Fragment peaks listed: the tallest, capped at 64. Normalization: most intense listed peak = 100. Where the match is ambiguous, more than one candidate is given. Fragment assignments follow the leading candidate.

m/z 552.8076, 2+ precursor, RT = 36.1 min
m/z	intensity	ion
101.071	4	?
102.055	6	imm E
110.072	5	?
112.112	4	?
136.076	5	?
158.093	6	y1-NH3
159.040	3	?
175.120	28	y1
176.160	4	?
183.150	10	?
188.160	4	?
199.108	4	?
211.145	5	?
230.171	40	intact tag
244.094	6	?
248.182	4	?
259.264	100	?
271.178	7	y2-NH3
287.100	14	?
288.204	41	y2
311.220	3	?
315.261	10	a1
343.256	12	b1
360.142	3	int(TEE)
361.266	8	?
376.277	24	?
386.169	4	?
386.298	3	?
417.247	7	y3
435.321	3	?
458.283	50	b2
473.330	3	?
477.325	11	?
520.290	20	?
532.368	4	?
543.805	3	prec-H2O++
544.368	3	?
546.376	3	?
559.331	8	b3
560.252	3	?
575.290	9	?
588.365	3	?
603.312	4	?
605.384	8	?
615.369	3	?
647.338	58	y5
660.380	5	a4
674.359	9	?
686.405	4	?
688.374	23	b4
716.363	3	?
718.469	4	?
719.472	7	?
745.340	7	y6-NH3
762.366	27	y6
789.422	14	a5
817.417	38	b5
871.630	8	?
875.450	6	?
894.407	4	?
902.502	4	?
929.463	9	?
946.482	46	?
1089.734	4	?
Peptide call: (tmt)-LN(deam)TEEIR - very strong
Modified residues: a TMT 6/10/11-plex tag on the N-terminus and deamidation on N2
Chemical formula: C44[13C]4H82N11[15N]O17
Theoretical neutral mass: 1103.6025 Da
Precursor mass error: -1.7 ppm
Explained intensity: 50%
Bonds covered: 6 of 6
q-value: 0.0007
Observed mass: 1103.601 Da
Stretches of unproven order: none

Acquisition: The analysed material came from Bacillus subtilis PY79. Protein cleavage by trypsin. Acquisition was done on Orbitrap Fusion.